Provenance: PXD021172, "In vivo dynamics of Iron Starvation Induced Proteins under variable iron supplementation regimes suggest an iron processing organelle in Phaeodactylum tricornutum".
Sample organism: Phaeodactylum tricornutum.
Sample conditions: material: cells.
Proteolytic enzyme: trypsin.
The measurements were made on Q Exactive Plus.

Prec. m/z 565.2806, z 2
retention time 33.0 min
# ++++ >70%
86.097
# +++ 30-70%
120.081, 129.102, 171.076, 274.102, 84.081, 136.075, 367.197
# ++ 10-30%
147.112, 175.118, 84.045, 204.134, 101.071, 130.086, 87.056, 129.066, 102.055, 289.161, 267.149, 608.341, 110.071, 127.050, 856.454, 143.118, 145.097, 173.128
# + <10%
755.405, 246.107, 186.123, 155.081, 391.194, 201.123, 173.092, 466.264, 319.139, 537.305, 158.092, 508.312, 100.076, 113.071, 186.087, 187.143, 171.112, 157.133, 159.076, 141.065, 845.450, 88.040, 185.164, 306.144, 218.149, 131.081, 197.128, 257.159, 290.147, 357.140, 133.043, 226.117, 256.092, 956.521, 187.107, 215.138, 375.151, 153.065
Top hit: (cam)-TDTFAAVYGK, 0.75; alternatively TD(cam)TFAAVYGK, 0.10
Positional isomers that this scan does not fully resolve.
Observed mass: 1128.547 Da
Fragment annotation for the first candidate: Imm-F 120.081 | y1-H2O 129.102 | b2 274.102 | Imm-K-NH3 84.081 | Imm-Y 136.075 | y3 367.197 | y1 147.112 | y2 204.134 | y1-NH3 130.086 | y6 608.341 | y8 856.454 | y7 755.405 | a2 246.107 | y2-H2O 186.123 | int(TFAA) 391.194 | y4 466.264 | y5 537.305 | b1 159.076 | Imm-D 88.040 | a1 131.081 | int(FAA) 290.147 | b3-H2O 357.140 | b2-H2O 256.092 | y2-NH3 187.107 | b3 375.151